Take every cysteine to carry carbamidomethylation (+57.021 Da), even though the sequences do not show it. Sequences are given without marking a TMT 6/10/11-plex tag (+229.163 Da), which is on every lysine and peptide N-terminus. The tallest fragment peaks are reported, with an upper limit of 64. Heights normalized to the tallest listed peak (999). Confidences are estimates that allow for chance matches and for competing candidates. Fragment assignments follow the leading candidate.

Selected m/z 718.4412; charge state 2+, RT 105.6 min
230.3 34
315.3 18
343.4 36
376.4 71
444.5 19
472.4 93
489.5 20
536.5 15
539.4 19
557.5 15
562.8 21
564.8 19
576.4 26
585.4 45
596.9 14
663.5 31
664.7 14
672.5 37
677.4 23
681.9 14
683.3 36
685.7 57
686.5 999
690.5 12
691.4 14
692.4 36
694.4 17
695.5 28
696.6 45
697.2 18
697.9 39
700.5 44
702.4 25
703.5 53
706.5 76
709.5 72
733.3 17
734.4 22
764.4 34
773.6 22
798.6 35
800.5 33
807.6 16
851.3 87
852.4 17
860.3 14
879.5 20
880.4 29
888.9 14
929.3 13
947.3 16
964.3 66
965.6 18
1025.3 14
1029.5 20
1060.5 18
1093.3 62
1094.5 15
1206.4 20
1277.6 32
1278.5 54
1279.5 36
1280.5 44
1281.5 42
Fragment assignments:
  376.4 y1 +K
  489.5 y2 +L
  576.4 y3 +S
  663.5 y4 +S
  764.4 y5 +T
  851.3 y6 +S
  343.4 b1 +L
  472.4 b2 +E
  585.4 b3 +I
  672.5 b4 +S
  773.6 b5 +T
  709.5 p-H2O 2+
  852.4 y6 iso1
Leading candidate: LEISTSSLK (prob. 99%)
Elemental formula: C58[13C]8H116N12[15N]2O20; Monoisotopic mass: 1434.8699 Da; Bond coverage: 8 of 8; Protein match: Aftiphilin (AFTPH, Q6ULP2); Taxon: Homo sapiens; Observed mass: 1434.868 Da; Stretches of unproven order: none

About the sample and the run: This one is from Homo sapiens. The study tests whether modulating Wnt signalling (WNT3A, WNT4, WNT5A, WNT5B, WNT5A plus WNT5B, or the tankyrase inhibitor G007-LK) helps hiPSC-derived stage 7 insulin-producing cells mature toward adult human islets. Cells from three hiPSC lines at stages S6, S7 day 7, S7 day 14 and Wnt-modulated S7 cells, together with pooled adult human islets, were compared by TMT 11-plex global proteomics. Each LC-MS run is one basic-pH fraction of a multiplexed pool, so each run holds all conditions. Proteins were digested with trypsin. Measured on Orbitrap Fusion (CID). Low-resolution MS/MS; allow 0.5 m/z on fragment masses.